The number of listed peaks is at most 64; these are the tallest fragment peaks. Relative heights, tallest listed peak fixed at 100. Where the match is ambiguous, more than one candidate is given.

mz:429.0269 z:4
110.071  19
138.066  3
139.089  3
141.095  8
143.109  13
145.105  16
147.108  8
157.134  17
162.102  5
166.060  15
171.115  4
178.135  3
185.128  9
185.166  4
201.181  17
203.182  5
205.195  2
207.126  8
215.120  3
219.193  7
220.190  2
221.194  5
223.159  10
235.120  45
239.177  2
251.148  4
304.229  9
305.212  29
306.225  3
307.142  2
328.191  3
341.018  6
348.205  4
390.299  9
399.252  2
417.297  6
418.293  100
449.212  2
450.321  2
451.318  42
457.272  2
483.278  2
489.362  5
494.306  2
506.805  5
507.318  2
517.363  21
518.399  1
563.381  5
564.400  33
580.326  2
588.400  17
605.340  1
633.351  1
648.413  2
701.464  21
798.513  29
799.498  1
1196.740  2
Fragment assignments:
ion	m/z
Imm-H	110.071
int AI-CO	157.134
int AI	185.128
int PH	235.120
int HI	251.148
tag ion	305.212
a1	390.299
b1	418.293
int VDPH	449.212
y1	451.318
y5²⁺	457.272
a2	489.362
y6²⁺	506.805
b2	517.363
y2	564.400
b3	588.400
y3	701.464
y4	798.513
y8	1196.740
Call: [iTRAQ8plex]-LVAIVDPHIK[iTRAQ8plex]
ID confidence: high
Formula: C66[13C]14H137N19[15N]2O19 | Explained intensity: 67% | Bonds covered: 9 of 9 | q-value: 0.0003 | Organism: Homo sapiens | Residues whose order the peaks leave open: none

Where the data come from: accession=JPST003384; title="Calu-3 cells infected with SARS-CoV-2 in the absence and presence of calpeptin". Taxonomy: Homo sapiens. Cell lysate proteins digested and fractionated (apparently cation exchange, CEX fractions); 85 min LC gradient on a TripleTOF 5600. Sample details: strain: Calu-3; material: cells. Protease: trypsin. Note that the instrument was TripleTOF 5600.